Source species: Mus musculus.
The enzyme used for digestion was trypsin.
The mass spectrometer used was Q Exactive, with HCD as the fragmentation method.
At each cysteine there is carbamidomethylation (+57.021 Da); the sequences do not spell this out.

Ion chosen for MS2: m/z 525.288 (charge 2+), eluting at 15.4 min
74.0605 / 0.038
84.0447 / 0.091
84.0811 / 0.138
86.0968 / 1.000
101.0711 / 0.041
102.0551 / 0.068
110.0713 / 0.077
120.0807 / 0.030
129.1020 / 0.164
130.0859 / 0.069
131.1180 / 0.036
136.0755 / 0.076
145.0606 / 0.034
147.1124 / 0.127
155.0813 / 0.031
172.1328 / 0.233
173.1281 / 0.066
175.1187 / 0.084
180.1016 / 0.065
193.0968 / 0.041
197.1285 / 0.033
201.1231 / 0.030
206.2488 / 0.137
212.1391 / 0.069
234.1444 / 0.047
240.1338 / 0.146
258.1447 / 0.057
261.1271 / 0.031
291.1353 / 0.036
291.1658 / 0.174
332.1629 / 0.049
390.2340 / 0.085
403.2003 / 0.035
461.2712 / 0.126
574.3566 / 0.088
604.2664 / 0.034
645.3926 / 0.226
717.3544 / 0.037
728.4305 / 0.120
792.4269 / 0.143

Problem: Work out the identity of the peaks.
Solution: K-NH3 immonium (84.0811) | L/I immonium (86.0968) | y1-H2O (129.1020) | y1-NH3 (130.0859) | b2 (145.0606) | y1 (147.1124) | SI-CO internal (173.1281) | SI internal (201.1231) | y2 (234.1444) | b3-H2O (240.1338) | b3 (258.1447) | IM(+15.99) internal (261.1271) | y3 (291.1658) | IM(+15.99)A internal (332.1629) | y4 (390.2340) | M(+15.99)ALA internal (403.2003) | y5 (461.2712) | y6 (574.3566) | y7 (645.3926) | y8-CH4SO (728.4305) | y8 (792.4269)

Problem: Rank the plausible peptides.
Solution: GSIM(+15.99)ALAVGSK
Estimated confidence: firm, 99%

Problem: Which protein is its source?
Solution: Collagen alpha-3(VI) chain (Col6a3, E9PWQ3), residues 574 to 584.